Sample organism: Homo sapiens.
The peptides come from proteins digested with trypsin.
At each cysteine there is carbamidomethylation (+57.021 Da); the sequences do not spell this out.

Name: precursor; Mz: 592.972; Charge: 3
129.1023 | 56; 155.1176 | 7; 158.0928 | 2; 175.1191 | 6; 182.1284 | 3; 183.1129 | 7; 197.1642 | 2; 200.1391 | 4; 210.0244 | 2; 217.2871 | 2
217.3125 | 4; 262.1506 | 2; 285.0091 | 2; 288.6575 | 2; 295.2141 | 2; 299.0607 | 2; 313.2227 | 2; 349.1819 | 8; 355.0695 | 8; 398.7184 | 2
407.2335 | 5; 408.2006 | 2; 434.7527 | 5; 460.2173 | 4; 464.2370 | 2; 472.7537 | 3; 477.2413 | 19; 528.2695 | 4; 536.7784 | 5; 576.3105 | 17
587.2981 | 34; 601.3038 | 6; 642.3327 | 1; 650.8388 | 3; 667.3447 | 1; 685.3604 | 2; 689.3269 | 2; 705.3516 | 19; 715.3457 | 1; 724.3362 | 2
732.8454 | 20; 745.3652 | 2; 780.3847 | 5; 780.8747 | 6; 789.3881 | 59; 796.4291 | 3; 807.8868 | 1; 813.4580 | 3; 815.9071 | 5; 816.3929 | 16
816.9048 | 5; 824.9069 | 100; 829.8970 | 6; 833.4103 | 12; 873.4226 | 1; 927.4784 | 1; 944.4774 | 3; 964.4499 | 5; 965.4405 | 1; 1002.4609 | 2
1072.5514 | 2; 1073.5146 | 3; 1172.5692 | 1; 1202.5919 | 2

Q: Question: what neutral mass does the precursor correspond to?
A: 1775.894 Da, where the mass equals 3 times (m/z − 1.00728).

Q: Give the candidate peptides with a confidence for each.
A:
1) KALSRQEMQEVQSSR (confident)

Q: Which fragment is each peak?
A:
| m/z | ion |
|---|---|
| 158.09 | y(1)-NH3 |
| 175.12 | y(1) |
| 182.13 | b(2)-H2O |
| 183.11 | b(2)-NH3 |
| 200.14 | b(2) |
| 262.15 | y(2) |
| 288.66 | y(5)++ |
| 295.21 | b(3)-H2O |
| 313.22 | b(3) |
| 349.18 | y(3) |
| 398.72 | b(7)-NH3++ |
| 407.23 | b(7)++ |
| 408.20 | y(7)-H2O++ |
| 460.22 | y(4)-NH3 |
| 464.24 | b(8)-NH3++ |
| 472.75 | b(8)++ |
| 477.24 | y(4) |
| 528.27 | b(9)-NH3++ |
| 536.78 | b(9)++ |
| 576.31 | y(5) |
| 587.30 | parent-NH3+++ |
| 601.30 | b(10)++ |
| 650.84 | b(11)++ |
| 689.33 | y(11)++ |
| 705.35 | y(6) |
| 724.34 | y(12)-NH3++ |
| 732.85 | y(12)++ |
| 780.38 | y(13)-H2O++ |
| 780.87 | y(13)-NH3++ |
| 789.39 | y(13)++ |
| 796.43 | b(7)-NH3 |
| 813.46 | b(7) |
| 815.91 | y(14)-H2O++ |
| 816.39 | y(7)-NH3 |
| 824.91 | y(14)++ |
| 833.41 | y(7) |
| 927.48 | b(8)-NH3 |
| 964.45 | y(8) |
| 1072.55 | b(9) |

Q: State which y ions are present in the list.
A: y1, y2, y3, y4, y5, y6, y7, y8, y11, y12, y13 and y14.

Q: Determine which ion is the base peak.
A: The signal at m/z 824.9069 is annotated y(14)++: the last 14 residues (ALSRQEMQEVQSSR), charge 2+.

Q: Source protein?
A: Heterogeneous nuclear ribonucleoproteins A2/B1 (HNRNPA2B1, P22626), residues 186 to 200.